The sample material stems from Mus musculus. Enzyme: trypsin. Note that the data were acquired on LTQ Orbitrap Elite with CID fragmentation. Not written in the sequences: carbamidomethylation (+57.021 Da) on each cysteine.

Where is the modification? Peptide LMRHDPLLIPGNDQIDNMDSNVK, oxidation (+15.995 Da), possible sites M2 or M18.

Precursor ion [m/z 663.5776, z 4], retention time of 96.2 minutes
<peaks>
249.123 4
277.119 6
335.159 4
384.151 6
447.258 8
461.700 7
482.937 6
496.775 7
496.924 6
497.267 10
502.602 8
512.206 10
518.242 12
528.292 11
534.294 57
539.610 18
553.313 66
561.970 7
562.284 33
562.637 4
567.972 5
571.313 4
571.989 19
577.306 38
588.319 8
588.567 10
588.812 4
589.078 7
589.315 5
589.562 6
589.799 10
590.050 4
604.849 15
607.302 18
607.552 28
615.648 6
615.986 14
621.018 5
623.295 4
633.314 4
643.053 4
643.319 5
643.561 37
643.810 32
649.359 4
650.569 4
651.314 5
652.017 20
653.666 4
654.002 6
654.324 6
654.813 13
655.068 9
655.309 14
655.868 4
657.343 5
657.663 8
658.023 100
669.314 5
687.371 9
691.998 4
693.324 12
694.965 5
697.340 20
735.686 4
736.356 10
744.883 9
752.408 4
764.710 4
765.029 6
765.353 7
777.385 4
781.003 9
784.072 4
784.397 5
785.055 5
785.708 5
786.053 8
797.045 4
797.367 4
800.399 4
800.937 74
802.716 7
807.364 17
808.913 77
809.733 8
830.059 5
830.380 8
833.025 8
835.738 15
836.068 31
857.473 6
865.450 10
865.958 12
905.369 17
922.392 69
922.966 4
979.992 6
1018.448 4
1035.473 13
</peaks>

The modification must be on M2, not on M18, to fit b9++ at 553.313, b14++ at 808.913 and y8 at 922.392. The modification lies on M2, hence LM[Oxidation]RHDPLLIPGNDQIDNMDSNVK.

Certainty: 0.99
Assignments: 447.258 y4, 562.284 y5, 693.324 y6, 807.364 y7, 922.392 y8, 461.700 y8++, 1035.473 y9, 518.242 y9++, 830.380 y15++, 669.314 b5, 335.159 b5++, 496.775 b8++, 553.313 b9++, 687.371 b12++, 744.883 b13++, 496.924 b13+++, 808.913 b14++, 539.610 b14+++, 865.450 b15++, 577.306 b15+++, 922.966 b16++, 615.648 b16+++, 979.992 b17++, 653.666 b17+++, 697.340 b18+++, 735.686 b19+++, 802.716 b21+++, 835.738 b22+++, 905.369 y8-NH3, 1018.448 y9-NH3, 800.399 b14-NH3++, 384.151 PGND internal, 512.206 PGNDQ internal, 654.002 b17+++ 13C, 836.068 b22+++ 13C, 865.958 b15++ 13C